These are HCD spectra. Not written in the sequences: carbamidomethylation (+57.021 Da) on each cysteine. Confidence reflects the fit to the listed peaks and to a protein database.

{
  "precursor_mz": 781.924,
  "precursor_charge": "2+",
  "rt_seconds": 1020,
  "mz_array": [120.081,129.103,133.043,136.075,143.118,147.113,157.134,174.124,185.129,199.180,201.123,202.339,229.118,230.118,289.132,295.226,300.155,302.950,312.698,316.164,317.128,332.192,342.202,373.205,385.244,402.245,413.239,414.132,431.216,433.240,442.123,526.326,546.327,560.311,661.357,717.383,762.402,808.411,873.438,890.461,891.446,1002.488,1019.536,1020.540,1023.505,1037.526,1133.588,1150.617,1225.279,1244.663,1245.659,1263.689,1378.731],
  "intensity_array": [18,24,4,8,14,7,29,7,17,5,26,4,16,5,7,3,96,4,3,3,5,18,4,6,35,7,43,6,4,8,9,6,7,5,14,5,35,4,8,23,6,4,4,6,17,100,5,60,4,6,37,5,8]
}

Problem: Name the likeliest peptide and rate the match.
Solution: {"ALDIIFQTDLTGQK": "almost certain"}

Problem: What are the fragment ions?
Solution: 120.081 (immonium F) | 129.103 (y1-18) | 147.113 (y1) | 157.134 (a2) | 185.129 (b2) | 201.123 (internal LD-28) | 229.118 (internal LD) | 300.155 (b3) | 332.192 (y3) | 342.202 (internal LDI) | 385.244 (a4) | 413.239 (b4) | 431.216 (internal TDLT) | 433.240 (y4) | 526.326 (b5) | 546.327 (y5) | 661.357 (y6) | 762.402 (y7) | 873.438 (y8-17) | 890.461 (y8) | 1037.526 (y9) | 1133.588 (y10-17) | 1150.617 (y10) | 1263.689 (y11) | 1378.731 (y12)

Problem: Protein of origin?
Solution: Complement C1s subcomponent (C1S, P09871), residues 267 to 280.